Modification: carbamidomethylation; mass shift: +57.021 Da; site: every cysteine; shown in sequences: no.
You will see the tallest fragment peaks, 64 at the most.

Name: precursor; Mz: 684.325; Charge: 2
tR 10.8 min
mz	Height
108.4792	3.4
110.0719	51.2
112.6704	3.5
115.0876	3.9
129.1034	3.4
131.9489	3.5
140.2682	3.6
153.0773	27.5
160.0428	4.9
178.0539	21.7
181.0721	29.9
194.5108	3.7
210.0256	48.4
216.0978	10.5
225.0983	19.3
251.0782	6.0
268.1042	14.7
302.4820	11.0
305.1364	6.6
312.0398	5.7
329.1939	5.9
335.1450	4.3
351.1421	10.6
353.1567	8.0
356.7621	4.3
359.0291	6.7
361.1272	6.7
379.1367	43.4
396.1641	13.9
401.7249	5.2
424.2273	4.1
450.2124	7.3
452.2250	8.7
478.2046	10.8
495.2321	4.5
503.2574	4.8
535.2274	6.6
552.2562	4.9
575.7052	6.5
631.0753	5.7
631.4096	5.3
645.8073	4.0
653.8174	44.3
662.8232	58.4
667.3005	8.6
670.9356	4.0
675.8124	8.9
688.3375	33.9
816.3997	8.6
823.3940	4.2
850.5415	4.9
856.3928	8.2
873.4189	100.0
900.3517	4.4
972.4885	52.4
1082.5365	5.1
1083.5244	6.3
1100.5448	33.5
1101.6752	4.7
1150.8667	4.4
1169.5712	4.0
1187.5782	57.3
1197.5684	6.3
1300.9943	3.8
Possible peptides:
* (carb)-HSQVGQGQSSGPR - medium
Neutral mass: 1366.635 Da
Fragment assignments: 329.1939 -> y3, 503.2574 -> y5, 688.3375 -> y7, 816.3997 -> y8, 873.4189 -> y9, 972.4885 -> y10, 1100.5448 -> y11, 1187.5782 -> y12, 181.0721 -> b1, 268.1042 -> b2, 396.1641 -> b3, 495.2321 -> b4, 552.2562 -> b5, 856.3928 -> y9-NH3, 1082.5365 -> y11-H2O, 1083.5244 -> y11-NH3, 1169.5712 -> y12-H2O, 379.1367 -> b3-NH3, 478.2046 -> b4-NH3, 535.2274 -> b5-NH3, 153.0773 -> a1, 675.8124 -> precursor-NH3^2, 216.0978 -> SQ internal, 110.0719 -> Imm-H

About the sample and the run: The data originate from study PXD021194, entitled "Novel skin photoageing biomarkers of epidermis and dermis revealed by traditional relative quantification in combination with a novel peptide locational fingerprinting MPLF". Sample: Homo sapiens. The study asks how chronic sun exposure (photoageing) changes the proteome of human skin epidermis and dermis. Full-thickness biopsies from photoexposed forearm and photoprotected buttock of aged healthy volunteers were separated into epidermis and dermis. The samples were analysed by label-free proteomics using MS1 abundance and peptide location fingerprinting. Sample conditions: material: skin epidermis. The proteins underwent trypsin digestion. Precursors were fragmented using HCD; instrument: Q Exactive.